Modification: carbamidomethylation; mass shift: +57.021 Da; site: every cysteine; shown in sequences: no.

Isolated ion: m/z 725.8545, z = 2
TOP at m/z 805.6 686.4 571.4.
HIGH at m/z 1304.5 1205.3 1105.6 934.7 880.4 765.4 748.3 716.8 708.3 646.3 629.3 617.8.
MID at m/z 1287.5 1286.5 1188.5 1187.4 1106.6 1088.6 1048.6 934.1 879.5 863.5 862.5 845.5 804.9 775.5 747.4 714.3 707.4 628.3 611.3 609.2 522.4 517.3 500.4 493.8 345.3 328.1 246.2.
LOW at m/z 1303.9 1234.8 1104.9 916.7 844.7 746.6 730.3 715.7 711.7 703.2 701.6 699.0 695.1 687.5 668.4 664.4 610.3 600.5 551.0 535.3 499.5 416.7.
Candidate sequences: {"DTEGNELDPEVVK(+6.02)": "near certain, 99%"}
Mods: a heavy SILAC label on K13 | Chemical formula: C54[13C]6H97N15O26 | Monoisotopic mass: 1449.6930 Da | Mass error: +1.0 ppm | Backbone bonds with an ion: 6 of 12 | Source protein: Dolichyl-phosphate-mannose--protein mannosyltransferase 1 (PMT1, P33775) | Protein's organism: Saccharomyces cerevisiae | Neutral mass: 1449.694 Da | Order not fixed by the main ion series: L7-K13
Identified fragments: 328.1 b3-H2O; 517.3 b5; 617.8 y11++; 628.3 b6-H2O; 629.3 b6-NH3; 646.3 b6; 668.4 y12++; 716.8 p-H2O++; 805.6 y7; 934.7 y8; 1048.6 y9; 1088.6 y10-NH3; 1105.6 y10; 1106.6 y10 iso1; 1234.8 y11

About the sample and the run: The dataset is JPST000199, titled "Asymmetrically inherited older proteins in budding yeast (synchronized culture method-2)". The sample was sourced from Saccharomyces cerevisiae. Experimental condition: run type: fraction series; material: mother cells; time: one synchronized cell cycle from virgin G1 cells; fraction: 1. Digestion protease: trypsin. Data acquired on LTQ Orbitrap. Fragments were measured at unit resolution, so match them within 0.5 m/z.